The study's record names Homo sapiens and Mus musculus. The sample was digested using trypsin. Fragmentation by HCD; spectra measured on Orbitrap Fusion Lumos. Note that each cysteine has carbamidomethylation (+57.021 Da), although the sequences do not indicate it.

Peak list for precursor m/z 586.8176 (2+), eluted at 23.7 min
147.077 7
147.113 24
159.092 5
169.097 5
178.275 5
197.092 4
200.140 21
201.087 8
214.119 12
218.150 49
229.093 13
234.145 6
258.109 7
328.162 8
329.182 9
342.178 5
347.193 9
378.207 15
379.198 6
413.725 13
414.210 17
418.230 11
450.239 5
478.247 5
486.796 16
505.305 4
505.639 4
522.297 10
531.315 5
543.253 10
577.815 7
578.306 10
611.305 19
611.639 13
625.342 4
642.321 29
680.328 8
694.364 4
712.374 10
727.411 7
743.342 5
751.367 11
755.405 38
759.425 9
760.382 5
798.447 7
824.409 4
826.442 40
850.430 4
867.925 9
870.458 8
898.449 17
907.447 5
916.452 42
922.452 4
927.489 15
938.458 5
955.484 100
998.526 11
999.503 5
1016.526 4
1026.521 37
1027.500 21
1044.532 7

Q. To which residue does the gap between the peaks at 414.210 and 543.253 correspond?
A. The step is 129.043; glutamate (E) has residue mass 129.043 and matches it.

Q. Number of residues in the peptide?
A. 11 amino acid residues.

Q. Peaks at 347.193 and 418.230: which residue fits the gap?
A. Gap 71.037: alanine (A), residue mass 71.037.

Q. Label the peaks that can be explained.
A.
- 147.113: y1
- 218.150: y2
- 347.193: y3
- 418.230: y4
- 531.315: y5
- 759.425: y7
- 1016.526: y10
- 414.210: b4
- 543.253: b5
- 642.321: b6
- 755.405: b7
- 378.207: b7++
- 826.442: b8
- 413.725: b8++
- 955.484: b9
- 478.247: b9++
- 1026.521: b10
- 200.140: y2-H2O
- 329.182: y3-H2O
- 999.503: y10-NH3
- 938.458: b9-NH3
- 727.411: a7
- 798.447: a8
- 927.489: a9
- 998.526: a10
- 577.815: prec-H2O++
- 578.306: prec-NH3++
- 201.087: internal AE
- 258.109: internal AAD

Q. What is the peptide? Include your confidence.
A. RAADEVLAEAK
Certainty: very strong